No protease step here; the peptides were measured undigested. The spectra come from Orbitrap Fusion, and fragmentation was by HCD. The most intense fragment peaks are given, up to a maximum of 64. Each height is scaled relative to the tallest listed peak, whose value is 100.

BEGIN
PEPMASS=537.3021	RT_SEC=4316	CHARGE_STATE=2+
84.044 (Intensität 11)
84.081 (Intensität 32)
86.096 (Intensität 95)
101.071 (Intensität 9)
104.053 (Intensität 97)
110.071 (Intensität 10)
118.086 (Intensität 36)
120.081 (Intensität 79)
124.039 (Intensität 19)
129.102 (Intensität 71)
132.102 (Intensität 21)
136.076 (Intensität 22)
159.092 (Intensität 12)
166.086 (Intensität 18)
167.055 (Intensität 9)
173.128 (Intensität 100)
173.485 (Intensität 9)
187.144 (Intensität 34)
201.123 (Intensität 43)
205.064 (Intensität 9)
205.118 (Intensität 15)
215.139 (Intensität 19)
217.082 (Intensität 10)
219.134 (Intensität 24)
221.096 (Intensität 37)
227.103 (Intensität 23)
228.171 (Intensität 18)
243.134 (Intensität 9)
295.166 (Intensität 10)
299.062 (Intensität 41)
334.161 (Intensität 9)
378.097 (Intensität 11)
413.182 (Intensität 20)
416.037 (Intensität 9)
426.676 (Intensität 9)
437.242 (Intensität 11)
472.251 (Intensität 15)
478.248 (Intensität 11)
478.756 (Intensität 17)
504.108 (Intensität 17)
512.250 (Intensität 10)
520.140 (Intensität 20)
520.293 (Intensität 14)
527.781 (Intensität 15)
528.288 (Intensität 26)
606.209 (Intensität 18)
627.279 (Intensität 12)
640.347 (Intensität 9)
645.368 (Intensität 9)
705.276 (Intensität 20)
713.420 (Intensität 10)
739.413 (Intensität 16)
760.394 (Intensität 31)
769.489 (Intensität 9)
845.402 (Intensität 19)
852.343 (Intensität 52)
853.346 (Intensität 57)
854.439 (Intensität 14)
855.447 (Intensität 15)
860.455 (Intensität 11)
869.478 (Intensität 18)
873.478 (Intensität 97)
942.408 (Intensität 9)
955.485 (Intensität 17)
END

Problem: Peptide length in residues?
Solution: It contains 10 residues.

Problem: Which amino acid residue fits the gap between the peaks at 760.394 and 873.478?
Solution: A residue mass of 113.084, that of leucine or isoleucine (L/I), matches the observed gap of 113.084.

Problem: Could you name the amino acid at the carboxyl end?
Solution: Valine (V)

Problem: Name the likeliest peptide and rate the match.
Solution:
1) SLLDRLGNSV, probability 0.99

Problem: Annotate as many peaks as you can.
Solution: 118.086: y1; 205.118: y2; 645.368: y6; 760.394: y7; 873.478: y8; 437.242: y8 2+; 201.123: b2; 869.478: b8; 173.128: a2; 86.096: L/I immonium
Apparently also in the isolation window: KVPEWVDTV, 2+, precursor 536.79. Ions: 219.134: y2; 228.171: b2; 334.161: y3; 640.347: b5; 739.413: b6; 845.402: y7; 854.439: b7; 955.485: b8